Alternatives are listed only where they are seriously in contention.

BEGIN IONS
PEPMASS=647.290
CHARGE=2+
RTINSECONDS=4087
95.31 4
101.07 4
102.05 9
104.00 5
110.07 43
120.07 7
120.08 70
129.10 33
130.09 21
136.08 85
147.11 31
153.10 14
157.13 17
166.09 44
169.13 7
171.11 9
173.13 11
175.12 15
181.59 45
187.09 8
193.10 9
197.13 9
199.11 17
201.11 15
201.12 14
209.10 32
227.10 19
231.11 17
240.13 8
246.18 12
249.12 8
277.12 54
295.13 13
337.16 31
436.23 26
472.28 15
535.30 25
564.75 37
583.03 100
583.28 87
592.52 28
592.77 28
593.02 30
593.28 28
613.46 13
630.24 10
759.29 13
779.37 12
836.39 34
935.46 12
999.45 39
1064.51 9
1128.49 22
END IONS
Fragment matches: [(166.09, "y1"), (295.13, "y2"), (630.24, "y5"), (759.29, "y6"), (209.10, "b2"), (337.16, "b3"), (436.23, "b4"), (535.30, "b5"), (779.37, "b7"), (836.39, "b8"), (999.45, "b9"), (1128.49, "b10"), (564.75, "b10++"), (277.12, "y2-H2O"), (101.07, "Q immonium"), (102.05, "E immonium"), (110.07, "H immonium"), (120.08, "F immonium"), (136.08, "Y immonium")]
Interpretation: AHQVVEDGYEF, 99%
Modifications: none
Chemical formula: C58H80N14O20
Intensity explained: 46%
Cleavages seen: 9 of 10
Neutral mass: 1292.565 Da
Termini: one end was not made by the enzyme

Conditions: Species sampled: Homo sapiens. Recorded for this sample: material: sural nerve tissue, fresh frozen; extract: RIPA buffer then 8 M urea, Bullet Blender; dose: 10000 µg tissue. Proteolytic enzyme: trypsin. The mass spectrometer used was Orbitrap Eclipse, with HCD as the fragmentation method.